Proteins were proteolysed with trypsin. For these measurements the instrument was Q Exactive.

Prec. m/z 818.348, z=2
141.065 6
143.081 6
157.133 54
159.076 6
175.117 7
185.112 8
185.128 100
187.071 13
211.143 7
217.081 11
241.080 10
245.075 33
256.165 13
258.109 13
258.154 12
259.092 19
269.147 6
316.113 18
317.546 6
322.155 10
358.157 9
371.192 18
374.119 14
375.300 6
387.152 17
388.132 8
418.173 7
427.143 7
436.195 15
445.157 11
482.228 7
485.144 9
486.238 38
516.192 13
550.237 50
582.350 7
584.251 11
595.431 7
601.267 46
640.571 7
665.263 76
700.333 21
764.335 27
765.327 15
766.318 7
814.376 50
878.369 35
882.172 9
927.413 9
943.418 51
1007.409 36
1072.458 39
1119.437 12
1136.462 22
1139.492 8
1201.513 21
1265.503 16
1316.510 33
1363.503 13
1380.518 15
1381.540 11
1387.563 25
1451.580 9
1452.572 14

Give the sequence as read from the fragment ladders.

Taking the precursor at m/z 818.348 with its charge of 2+, we get a neutral mass of 1634.681 Da.

y ladder (C-terminus first), start = water + proton (19.018):
y1 175.117: +156.099 = R
y2 322.155: +147.038 = M(+15.99)
y3 436.195: +114.040 = N
y4 550.237: +114.042 = N
y5 665.263: +115.026 = D
y6 764.335: +99.072 = V
y7 878.369: +114.034 = N
y8 1007.409: +129.040 = E
y9 1136.462: +129.053 = E
y10 1265.503: +129.041 = E
y11 1380.518: +115.015 = D
Subtract the last y ion from the whole peptide (MH+): 255.17 = a gap that fits R + V (order open)

b series from the N-terminal end, starting value H+ (1.007):
b2 185.128: +184.121 = a gap that fits A + L/I (order open)
b3 256.165: +71.037 = A
b4 371.192: +115.027 = D

Sequence with mass gaps: <184.121>ADEEENVDNNM(ox)R.

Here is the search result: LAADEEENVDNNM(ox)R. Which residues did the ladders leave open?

Gap 184.121 -> LA (184.121)
The whole peptide comes to 1634.684 Da, against 1634.681 measured.

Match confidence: secure, 99%
Peak identities: b2 185.128 | y5 665.263 | a2 157.133 | y8-CH4SO 943.418 | y4 550.237 | y7-CH4SO 814.376 | y5-CH4SO 601.267 | y9-CH4SO 1072.458 | y4-CH4SO 486.238 | y8 1007.409 | y7 878.369 | DE internal 245.075 | y6 764.335 | y12-CH4SO 1387.563 | y9 1136.462 | y6-CH4SO 700.333 | EE internal 259.092 | b4 371.192 | ADE internal 316.113 | AADE internal 387.152 | y10 1265.503 | y11 1380.518 | y3 436.195 | DEE internal 374.119 | y12 isotope 1452.572 | AAD internal 258.109 | b3 256.165 | y11-NH3 1363.503 | AD internal 187.071 | y2-CH4SO 258.154 | y9-NH3 1119.437 | ADEE internal 445.157 | DE-CO internal 217.081 | EE-H2O internal 241.080 | y2 322.155 | y12 1451.580 | EEE internal 388.132 | y1 175.117 | b5-H2O 482.228 | AA internal 143.081 | AD-CO internal 159.076